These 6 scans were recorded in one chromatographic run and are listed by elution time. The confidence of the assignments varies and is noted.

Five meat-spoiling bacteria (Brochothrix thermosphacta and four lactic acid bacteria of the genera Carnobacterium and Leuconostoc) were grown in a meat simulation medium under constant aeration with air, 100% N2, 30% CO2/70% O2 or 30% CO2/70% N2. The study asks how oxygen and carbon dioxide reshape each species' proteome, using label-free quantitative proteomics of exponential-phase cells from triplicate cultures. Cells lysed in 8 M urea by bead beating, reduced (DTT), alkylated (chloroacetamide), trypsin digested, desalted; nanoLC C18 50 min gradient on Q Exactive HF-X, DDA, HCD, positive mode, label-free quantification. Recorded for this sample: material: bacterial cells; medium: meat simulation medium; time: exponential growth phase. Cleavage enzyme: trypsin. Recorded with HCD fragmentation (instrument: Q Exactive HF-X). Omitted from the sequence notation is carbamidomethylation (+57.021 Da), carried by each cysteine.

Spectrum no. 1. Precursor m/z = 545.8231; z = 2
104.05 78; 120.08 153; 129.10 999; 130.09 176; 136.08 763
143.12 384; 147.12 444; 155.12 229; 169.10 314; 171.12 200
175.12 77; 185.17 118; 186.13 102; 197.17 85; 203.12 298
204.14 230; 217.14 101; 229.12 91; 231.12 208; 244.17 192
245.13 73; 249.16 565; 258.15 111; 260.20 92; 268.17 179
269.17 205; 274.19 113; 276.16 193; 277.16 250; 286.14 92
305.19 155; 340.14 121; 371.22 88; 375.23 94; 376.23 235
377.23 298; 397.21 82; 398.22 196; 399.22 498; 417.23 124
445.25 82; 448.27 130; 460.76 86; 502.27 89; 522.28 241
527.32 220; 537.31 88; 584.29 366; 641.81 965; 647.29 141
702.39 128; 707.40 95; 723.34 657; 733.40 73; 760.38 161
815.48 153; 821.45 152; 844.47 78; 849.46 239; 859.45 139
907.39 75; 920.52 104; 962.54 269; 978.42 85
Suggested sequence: KLAELQNFK
How sure: 0.90
Modifications: none
Share of listed intensity explained: 11%
Explained peaks: 147.12 y1, 849.46 y7, 962.54 y8, 130.09 y1-NH3, 269.17 b5-H2O 2+, 537.31 precursor-NH3 2+, 120.08 immonium F

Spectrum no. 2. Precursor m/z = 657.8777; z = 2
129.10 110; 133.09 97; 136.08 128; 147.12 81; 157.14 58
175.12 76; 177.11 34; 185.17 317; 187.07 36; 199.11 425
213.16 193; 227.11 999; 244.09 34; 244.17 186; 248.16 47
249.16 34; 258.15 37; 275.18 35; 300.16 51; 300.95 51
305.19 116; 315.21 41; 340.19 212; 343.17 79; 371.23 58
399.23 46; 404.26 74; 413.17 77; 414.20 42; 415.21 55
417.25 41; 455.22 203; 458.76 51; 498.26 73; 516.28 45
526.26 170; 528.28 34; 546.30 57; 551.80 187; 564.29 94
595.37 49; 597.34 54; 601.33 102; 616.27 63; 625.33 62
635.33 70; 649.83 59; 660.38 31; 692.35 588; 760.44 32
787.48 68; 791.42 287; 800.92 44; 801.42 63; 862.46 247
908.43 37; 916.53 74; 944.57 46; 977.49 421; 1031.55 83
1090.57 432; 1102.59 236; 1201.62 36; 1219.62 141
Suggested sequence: LVADEKLELER
How sure: 0.99
Modifications: none
Share of listed intensity explained: 20%
Protein: Ribonuclease Y (rny, A0A1D2LR56)
Protein's organism: Brochothrix thermosphacta
Explained peaks: 175.12 y1, 417.25 y3, 787.48 y6, 916.53 y7, 458.76 y7 2+, 1031.55 y8, 516.28 y8 2+, 1102.59 y9, 551.80 y9 2+, 601.33 y10 2+, 213.16 b2, 399.23 b4, 528.28 y4-H2O, 185.17 a2, 371.23 a4

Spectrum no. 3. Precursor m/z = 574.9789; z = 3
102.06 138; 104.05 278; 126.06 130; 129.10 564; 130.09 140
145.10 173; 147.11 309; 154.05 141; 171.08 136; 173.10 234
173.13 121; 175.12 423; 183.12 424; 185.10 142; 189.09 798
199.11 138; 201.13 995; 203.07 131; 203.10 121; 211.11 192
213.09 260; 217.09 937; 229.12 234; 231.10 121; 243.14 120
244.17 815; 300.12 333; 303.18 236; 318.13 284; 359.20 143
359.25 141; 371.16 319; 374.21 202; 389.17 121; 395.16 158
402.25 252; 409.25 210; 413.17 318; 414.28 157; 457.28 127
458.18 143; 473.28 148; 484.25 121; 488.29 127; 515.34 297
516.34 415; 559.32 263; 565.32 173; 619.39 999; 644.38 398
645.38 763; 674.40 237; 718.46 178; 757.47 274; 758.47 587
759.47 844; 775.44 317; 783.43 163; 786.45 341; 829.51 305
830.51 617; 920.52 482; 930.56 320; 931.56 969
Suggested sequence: KITIDETM[Oxidation]TVSELAR
How sure: 0.90
Modifications: oxidation on M8
Share of listed intensity explained: 7%
Protein: Translation initiation factor IF-2 (infB, A0A1D2K5S3)
Protein's organism: Brochothrix thermosphacta
Explained peaks: 175.12 y1, 359.25 y3, 488.29 y4, 775.44 y7, 783.43 b7-H2O, 104.05 immonium M

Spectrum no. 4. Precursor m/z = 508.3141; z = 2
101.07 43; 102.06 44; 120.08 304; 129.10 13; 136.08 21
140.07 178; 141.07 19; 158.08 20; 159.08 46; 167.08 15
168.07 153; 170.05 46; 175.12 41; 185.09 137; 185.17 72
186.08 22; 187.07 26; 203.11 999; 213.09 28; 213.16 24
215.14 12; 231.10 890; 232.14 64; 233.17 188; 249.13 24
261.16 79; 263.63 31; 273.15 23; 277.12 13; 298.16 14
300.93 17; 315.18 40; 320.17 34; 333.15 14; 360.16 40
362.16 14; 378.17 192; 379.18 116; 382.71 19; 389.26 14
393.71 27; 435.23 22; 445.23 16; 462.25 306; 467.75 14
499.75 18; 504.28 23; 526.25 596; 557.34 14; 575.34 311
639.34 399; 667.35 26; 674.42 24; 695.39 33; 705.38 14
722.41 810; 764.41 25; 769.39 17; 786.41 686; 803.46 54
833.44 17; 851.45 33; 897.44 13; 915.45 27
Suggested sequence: VLEAIETLK
How sure: 0.90
Modifications: none
Share of listed intensity explained: 3%
Protein: Glutamyl-tRNA(Gln) amidotransferase subunit A (gatA, A0A1D2L951)
Protein's organism: Brochothrix thermosphacta
Explained peaks: 674.42 y6, 803.46 y7, 213.16 b2, 393.71 y7-NH3 2+, 185.17 a2

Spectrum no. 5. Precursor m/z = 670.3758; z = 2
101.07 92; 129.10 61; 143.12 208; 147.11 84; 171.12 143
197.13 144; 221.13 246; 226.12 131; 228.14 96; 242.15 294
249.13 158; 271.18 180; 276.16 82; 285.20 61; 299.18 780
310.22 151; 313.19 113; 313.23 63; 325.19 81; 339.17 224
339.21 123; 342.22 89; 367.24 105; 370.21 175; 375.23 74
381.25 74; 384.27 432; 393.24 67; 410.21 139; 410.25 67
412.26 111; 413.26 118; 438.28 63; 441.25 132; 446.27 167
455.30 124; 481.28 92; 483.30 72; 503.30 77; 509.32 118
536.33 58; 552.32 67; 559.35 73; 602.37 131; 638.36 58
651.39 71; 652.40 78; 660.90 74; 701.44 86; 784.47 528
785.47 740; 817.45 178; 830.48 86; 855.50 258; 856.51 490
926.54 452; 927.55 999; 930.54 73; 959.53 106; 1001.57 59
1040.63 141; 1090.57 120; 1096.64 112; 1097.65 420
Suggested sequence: [Gln->pyro-Glu]-QVQAIANEIKDK
How sure: 0.90
Modifications: cyclisation to pyroglutamate on the N-terminus
Share of listed intensity explained: 8%
Protein: Ribosomal silencing factor RsfS (rsfS, A0A2X0QDF1)
Protein's organism: Brochothrix thermosphacta
Explained peaks: 147.11 y1, 817.45 y7, 930.54 y8, 1001.57 y9, 339.17 b3, 410.21 b4, 129.10 y1-H2O, 101.07 immonium Q

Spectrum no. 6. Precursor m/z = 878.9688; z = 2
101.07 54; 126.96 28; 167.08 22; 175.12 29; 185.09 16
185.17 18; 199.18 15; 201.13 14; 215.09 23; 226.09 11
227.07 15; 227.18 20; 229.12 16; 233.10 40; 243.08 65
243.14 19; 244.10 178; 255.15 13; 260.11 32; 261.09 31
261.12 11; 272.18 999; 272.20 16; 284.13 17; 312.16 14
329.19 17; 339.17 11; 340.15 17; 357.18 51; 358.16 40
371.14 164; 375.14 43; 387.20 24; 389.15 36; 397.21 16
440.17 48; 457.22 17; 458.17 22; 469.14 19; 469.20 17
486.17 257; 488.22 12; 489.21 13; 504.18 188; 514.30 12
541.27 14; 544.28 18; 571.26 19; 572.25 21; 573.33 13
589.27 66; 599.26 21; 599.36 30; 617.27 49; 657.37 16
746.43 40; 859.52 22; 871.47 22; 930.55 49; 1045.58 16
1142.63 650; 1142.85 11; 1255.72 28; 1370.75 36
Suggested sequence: LVDDLDLVDWPESIK
How sure: 0.60
Explained peaks: 573.33 y5, 185.17 a2